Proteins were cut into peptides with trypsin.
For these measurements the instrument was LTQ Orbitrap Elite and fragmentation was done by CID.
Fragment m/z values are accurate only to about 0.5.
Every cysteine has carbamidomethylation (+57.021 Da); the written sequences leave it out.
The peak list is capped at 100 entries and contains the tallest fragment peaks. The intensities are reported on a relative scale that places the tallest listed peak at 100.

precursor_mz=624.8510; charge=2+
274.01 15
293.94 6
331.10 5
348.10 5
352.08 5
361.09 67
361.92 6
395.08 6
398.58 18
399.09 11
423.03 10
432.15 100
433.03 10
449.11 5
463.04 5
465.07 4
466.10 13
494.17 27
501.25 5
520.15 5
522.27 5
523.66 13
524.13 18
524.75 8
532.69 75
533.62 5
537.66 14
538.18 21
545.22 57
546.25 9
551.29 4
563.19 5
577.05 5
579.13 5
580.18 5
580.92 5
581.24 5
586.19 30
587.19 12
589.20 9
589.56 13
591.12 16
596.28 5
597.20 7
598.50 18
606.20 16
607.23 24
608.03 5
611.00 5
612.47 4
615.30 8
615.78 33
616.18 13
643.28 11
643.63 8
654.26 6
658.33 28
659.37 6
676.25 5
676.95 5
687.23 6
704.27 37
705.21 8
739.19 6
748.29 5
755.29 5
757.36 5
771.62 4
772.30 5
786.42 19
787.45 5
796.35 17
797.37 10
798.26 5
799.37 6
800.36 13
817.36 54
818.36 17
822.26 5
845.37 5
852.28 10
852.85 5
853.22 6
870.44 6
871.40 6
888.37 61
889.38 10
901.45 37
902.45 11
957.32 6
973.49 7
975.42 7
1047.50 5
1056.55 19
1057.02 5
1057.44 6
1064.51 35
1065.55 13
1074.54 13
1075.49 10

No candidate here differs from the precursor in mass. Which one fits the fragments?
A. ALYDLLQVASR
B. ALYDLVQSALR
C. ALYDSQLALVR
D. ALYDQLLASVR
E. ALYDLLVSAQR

Answer: D

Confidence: 0.99
Fragment annotation: y2 = 274.01, y3 = 361.09, y4 = 432.15, y5 = 545.22, y6 = 658.33, y7 = 786.42, y8 = 901.45, y9 = 1064.51, y9++ = 532.69, y10++ = 589.20, b3 = 348.10, b4 = 463.04, b5 = 591.12, b6 = 704.27, b7 = 817.36, b8 = 888.37, b9 = 975.42, b10 = 1074.54, y9-NH3 = 1047.50, b6-NH3 = 687.23, b7-H2O = 799.37, b7-NH3 = 800.36, b8-H2O = 870.44, b9-H2O = 957.32, b10-H2O = 1056.55, a5 = 563.19, a6 = 676.25, precursor-H2O++ = 615.78, y3 isotope = 361.92, y4 isotope = 433.03, y5 isotope = 546.25, y6 isotope = 659.37, b6 isotope = 705.21, y7 isotope = 787.45, b7 isotope = 818.36, b8 isotope = 889.38, y8 isotope = 902.45, y9 isotope = 1065.55, b10 isotope = 1075.49